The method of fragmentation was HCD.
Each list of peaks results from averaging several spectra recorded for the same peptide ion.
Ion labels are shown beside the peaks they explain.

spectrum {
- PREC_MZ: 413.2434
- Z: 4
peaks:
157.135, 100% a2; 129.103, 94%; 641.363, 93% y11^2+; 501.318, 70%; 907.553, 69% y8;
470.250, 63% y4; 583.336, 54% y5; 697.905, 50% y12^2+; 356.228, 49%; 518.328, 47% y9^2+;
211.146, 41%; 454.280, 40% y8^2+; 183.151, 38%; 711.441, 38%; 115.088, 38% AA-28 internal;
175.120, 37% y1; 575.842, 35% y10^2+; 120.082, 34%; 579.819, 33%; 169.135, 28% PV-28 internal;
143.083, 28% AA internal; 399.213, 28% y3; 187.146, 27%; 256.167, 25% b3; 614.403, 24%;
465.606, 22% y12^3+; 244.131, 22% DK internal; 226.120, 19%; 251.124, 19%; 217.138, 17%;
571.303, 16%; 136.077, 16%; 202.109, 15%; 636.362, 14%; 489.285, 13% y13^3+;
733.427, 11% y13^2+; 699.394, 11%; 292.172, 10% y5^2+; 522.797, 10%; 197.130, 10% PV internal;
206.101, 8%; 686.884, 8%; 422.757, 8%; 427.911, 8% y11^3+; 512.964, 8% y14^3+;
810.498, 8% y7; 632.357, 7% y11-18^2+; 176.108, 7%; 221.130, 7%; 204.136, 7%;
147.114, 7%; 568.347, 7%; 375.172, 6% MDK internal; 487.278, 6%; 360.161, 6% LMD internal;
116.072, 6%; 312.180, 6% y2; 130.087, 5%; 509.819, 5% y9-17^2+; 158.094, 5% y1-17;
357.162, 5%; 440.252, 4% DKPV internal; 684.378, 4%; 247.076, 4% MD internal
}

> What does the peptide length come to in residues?
A total of 15 residues.

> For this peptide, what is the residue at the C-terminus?
Arginine, i.e. R.

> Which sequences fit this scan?
IAALMDKPVKLASHR
Chance of being right: 0.99

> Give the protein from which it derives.
Uridine phosphorylase (udp, P12758), residues 34 to 48.

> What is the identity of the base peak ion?
m/z 157.135 is a2: the first 2 residues (IA), charge 1+, minus CO.

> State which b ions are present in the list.
b3.

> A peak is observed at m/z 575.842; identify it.
m/z 575.842 represents y10^2+, namely the last 10 residues (DKPVKLASHR), charge 2+.